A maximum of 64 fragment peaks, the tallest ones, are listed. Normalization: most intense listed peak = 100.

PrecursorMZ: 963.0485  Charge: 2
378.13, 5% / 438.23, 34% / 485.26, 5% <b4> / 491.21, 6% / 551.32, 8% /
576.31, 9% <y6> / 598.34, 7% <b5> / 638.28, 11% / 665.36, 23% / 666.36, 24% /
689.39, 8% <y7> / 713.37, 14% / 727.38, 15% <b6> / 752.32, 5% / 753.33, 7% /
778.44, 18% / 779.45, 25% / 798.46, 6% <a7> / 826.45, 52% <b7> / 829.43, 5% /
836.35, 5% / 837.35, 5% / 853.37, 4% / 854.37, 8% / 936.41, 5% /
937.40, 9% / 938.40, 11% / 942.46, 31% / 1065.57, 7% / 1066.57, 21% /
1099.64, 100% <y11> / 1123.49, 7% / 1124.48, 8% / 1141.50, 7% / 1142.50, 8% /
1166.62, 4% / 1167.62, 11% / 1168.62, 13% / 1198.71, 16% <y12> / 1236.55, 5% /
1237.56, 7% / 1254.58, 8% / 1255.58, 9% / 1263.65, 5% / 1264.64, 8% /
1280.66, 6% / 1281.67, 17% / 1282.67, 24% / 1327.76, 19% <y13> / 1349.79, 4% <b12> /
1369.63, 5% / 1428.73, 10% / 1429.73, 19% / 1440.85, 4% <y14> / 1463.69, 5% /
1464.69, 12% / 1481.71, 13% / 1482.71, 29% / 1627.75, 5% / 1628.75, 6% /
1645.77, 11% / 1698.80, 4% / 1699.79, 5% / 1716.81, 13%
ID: IEELIEVPVTILSTGVGR 0.90
Mods: none; Elemental formula: C86H149N21O28; Calculated mass: 1924.0881 Da; Error: -2.9 ppm; Bond coverage: 6 of 17; Stretches of unproven order: I1-L4, P8-I11, S13-R18

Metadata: Digestion enzyme: trypsin. The fragmentation method was CID, and the measurements were made on LTQ Orbitrap Velos.